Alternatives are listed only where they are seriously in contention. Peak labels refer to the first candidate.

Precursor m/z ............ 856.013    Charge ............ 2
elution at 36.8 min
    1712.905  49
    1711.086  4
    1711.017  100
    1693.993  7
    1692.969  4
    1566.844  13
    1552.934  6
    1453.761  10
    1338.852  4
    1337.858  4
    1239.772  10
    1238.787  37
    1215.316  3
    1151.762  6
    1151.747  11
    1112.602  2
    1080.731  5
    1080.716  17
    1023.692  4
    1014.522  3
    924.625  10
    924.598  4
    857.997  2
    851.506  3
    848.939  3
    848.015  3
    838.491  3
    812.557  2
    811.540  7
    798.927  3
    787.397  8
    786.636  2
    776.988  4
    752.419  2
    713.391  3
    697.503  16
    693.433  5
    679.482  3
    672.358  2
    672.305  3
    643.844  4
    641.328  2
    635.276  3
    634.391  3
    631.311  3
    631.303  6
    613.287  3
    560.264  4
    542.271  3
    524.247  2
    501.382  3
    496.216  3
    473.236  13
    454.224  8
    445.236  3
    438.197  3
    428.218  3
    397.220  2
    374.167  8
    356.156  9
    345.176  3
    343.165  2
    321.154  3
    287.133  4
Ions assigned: y4 = 501.382 | y6 +PV = 697.503 | y7 +N = 811.540 | y8 +I = 924.625 | y9 +V = 1023.692 | y10 +G = 1080.716 | y11 +A = 1151.747 | y12 +S = 1238.787 | y13 +V = 1337.858 | y15 +SQ = 1552.934 | b4 = 374.167 | b5 +V = 473.236 | b6 +S = 560.264 | b7 +A = 631.303 | b9 +GV = 787.397 | b11 +IN = 1014.522 | b4-H2O = 356.156 | b7-H2O = 613.287 | prec = 1711.017 | internal ASQ = 287.133 | y13+i = 1338.852
Candidate sequences:
1) SASQVSAGVINPVILKK, 99%
Elemental formula: C76H135N21O23; Share of listed intensity explained: 57%; Bonds covered: 10 of 16; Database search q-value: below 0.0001

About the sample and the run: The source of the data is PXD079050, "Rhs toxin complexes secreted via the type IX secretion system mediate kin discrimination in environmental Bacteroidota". Organism of origin: Chryseobacterium nematophagum. For digestion, trypsin was used. For these measurements the instrument was timsTOF HT.